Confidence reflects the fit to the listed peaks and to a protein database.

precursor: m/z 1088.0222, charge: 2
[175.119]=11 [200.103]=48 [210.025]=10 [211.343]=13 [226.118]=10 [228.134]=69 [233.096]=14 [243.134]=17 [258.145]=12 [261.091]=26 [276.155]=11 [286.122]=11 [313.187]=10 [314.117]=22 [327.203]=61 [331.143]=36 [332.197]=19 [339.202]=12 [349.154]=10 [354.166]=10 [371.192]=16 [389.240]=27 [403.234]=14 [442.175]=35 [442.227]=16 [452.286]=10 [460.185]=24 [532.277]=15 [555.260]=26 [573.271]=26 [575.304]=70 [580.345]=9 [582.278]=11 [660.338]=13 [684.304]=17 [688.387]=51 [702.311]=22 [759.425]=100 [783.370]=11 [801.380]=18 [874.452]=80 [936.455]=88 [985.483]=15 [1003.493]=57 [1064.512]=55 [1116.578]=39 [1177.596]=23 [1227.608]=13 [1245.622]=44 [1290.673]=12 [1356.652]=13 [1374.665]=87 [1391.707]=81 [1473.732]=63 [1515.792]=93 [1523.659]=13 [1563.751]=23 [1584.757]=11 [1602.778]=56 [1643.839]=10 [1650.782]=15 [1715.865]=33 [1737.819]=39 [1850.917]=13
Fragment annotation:
| m/z | ion |
|---|---|
| 276.155 | y2 |
| 389.240 | y3 |
| 575.304 | y5 |
| 688.387 | y6 |
| 759.425 | y7 |
| 874.452 | y8 |
| 1003.493 | y9 |
| 1116.578 | y10 |
| 1245.622 | y11 |
| 1374.665 | y12 |
| 1473.732 | y13 |
| 1602.778 | y14 |
| 1715.865 | y15 |
| 261.091 | b2 |
| 460.185 | b4 |
| 573.271 | b5 |
| 702.311 | b6 |
| 801.380 | b7 |
| 258.145 | y2-H2O |
| 985.483 | y9-H2O |
| 1227.608 | y11-H2O |
| 1356.652 | y12-H2O |
| 1584.757 | y14-H2O |
| 314.117 | b3-H2O |
| 442.175 | b4-H2O |
| 555.260 | b5-H2O |
| 684.304 | b6-H2O |
| 783.370 | b7-H2O |
| 233.096 | a2 |
| 200.103 | internal AQ |
| 243.134 | internal LE |
| 313.187 | internal AQL |
| 331.143 | internal MAQ |
| 371.192 | internal QLE |
| 442.227 | internal AQLE |
Top hit: EMAQLEVEELEN(deam)AIGELEK
Estimated confidence: 0.99
Calculated mass: 2174.0300 Da
Mass error: -0.1 ppm
Share of listed intensity explained: 60%
Cleavages seen: 14 of 18
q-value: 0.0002
Protein match: Peptide chain release factor 1 (prfA, P74707)
Position in protein: 81-99
Neutral mass: 2174.030 Da
Order not fixed by the main ion series: E1-M2, A3-Q4, G15-E16, E18-K19

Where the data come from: This sample is of Synechocystis sp. PCC 6803 substr. GT-I origin. Sample details: strain: PCC 6803 substrain GT-I; material: cells; medium: BG-11; setting: turbidostat photobioreactor, artificial day-night light regime, 7% CO2. Protease for the digest: trypsin. Instrument used: Q Exactive HF. Fragmentation used: HCD.